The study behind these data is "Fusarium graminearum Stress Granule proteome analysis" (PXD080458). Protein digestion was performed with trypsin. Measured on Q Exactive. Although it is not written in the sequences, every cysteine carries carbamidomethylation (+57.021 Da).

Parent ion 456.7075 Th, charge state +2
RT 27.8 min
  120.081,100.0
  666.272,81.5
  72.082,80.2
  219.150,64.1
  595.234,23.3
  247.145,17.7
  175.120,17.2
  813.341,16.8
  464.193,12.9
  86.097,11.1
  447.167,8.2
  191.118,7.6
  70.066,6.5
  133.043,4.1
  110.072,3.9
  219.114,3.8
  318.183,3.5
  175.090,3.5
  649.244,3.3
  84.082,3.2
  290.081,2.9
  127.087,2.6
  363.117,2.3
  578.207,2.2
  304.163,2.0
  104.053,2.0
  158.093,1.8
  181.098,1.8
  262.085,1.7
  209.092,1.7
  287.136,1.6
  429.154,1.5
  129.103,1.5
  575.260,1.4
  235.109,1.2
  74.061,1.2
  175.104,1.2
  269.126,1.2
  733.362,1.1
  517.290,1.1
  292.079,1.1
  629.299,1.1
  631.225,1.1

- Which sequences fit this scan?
  1) VFAMCER	almost certain, 99%

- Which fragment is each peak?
  immonium F (120.081), y5 (666.272), immonium V (72.082), a2 (219.150), y4 (595.234), b2 (247.145), y1 (175.120), y6 (813.341), y3 (464.193), y3-NH3 (447.167), internal FA-CO (191.118), immonium C(cam) (133.043), internal FA (219.114), b3 (318.183), y5-NH3 (649.244), internal CE (290.081), internal AMC (363.117), y4-NH3 (578.207), y2 (304.163), immonium M (104.053), y1-NH3 (158.093), internal CE-CO (262.085), y2-NH3 (287.136), internal MC (292.079)

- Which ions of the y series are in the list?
  y1, y2, y3, y4, y5 and y6.

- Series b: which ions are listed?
  b2 and b3.